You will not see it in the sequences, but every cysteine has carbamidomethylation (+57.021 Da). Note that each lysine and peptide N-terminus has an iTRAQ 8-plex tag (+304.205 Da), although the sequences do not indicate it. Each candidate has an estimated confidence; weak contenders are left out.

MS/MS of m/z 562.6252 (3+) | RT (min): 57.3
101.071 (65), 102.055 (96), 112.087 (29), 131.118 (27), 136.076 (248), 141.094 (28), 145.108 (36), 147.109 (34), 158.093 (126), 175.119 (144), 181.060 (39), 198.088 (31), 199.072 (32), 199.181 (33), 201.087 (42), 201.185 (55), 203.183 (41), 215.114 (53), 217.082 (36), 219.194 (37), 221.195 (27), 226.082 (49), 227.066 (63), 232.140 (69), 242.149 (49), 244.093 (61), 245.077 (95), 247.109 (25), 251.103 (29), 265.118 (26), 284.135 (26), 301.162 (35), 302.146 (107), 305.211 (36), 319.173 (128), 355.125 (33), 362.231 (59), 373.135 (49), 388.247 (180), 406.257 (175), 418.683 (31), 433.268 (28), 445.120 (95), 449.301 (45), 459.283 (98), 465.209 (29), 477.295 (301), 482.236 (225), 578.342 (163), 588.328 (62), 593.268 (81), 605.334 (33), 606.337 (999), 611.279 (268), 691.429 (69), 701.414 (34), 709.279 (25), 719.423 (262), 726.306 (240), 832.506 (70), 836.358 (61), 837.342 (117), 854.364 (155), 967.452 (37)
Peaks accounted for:
m/z 101.071: Imm-Q
m/z 102.055: Imm-E
m/z 112.087: Imm-R-NH3
m/z 136.076: Imm-Y
m/z 158.093: y1-NH3
m/z 175.119: y1
m/z 201.087: int. AE
m/z 215.114: y2-NH3
m/z 217.082: int. DE-CO
m/z 227.066: int. DE-H2O
m/z 232.140: y2
m/z 242.149: int. LQ
m/z 244.093: int. QD
m/z 245.077: int. DE
m/z 251.103: int. YS
m/z 301.162: y3-H2O
m/z 302.146: y3-NH3
m/z 305.211: whole tag
m/z 319.173: y3
m/z 355.125: int. QDE-H2O
m/z 373.135: int. QDE
m/z 406.257: b1
m/z 418.683: y7-H2O²⁺
m/z 449.301: a2
m/z 459.283: b2-H2O
m/z 465.209: y4-NH3
m/z 477.295: b2
m/z 482.236: y4
m/z 578.342: a3
m/z 588.328: b3-H2O
m/z 593.268: y5-H2O
m/z 606.337: b3
m/z 611.279: y5
m/z 691.429: a4
m/z 701.414: b4-H2O
m/z 709.279: y6-NH3
m/z 719.423: b4
m/z 726.306: y6
m/z 832.506: b5
m/z 836.358: y7-H2O
m/z 837.342: y7-NH3
m/z 854.364: y7
m/z 967.452: y8
Peptide: TAELLQDEYSGR, probability 99%
Monoisotopic mass: 1684.8575 Da
Precursor mass error: -2.2 ppm
Share of listed intensity explained: 84%
Bonds covered: 11 of 11
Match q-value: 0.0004
Order taken from the database: none

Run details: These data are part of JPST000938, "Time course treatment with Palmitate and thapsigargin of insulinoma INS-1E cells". Taxon: Rattus rattus. The sample: material: INS-1E insulinoma cells; strain: INS-1E. The proteins underwent trypsin digestion. How were the spectra acquired? On LTQ Orbitrap Velos, using HCD.